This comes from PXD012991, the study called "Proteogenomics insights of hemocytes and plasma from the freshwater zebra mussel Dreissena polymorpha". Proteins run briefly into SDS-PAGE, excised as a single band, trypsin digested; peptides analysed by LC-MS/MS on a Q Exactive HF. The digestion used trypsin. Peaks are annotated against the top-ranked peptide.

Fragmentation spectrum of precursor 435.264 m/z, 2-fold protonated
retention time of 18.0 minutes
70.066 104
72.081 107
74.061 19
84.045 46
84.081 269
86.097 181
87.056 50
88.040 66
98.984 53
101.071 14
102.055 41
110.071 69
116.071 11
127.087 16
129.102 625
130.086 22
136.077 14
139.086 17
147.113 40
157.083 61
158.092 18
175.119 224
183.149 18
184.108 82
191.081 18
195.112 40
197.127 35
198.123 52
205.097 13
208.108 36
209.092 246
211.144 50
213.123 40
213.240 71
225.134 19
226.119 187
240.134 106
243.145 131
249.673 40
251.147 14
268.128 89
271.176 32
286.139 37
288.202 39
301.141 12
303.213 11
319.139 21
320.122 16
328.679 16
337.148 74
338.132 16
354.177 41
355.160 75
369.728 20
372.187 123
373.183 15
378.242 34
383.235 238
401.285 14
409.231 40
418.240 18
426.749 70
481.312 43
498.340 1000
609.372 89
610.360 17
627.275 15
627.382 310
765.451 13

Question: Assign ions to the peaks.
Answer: 175.119 [y(1)]; 288.202 [y(2)]; 401.285 [y(3)]; 498.340 [y(4)]; 249.673 [y(4)²⁺]; 627.382 [y(5)]; 378.242 [y(6)²⁺]; 243.145 [b(2)]; 372.187 [b(3)]; 158.092 [y(1)-NH3]; 271.176 [y(2)-NH3]; 481.312 [y(4)-NH3]; 609.372 [y(5)-H2O]; 610.360 [y(5)-NH3]; 369.728 [y(6)-NH3²⁺]; 225.134 [b(2)-H2O]; 226.119 [b(2)-NH3]; 354.177 [b(3)-H2O]; 355.160 [b(3)-NH3]; 87.056 [a(1)]; 426.749 [prec-NH3²⁺]; 183.149 [int(PL-CO)]; 211.144 [int(PL)]; 70.066 [P immonium]; 84.045 [E-H2O immonium]; 84.081 [K-NH3 immonium]; 86.097 [L/I immonium]; 102.055 [E immonium]

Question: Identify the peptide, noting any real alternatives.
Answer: NKEPLIR
Confidence: 99%

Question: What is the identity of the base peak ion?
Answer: Assignment for m/z 498.340: y(4), i.e. the last 4 residues (PLIR), charge 1+.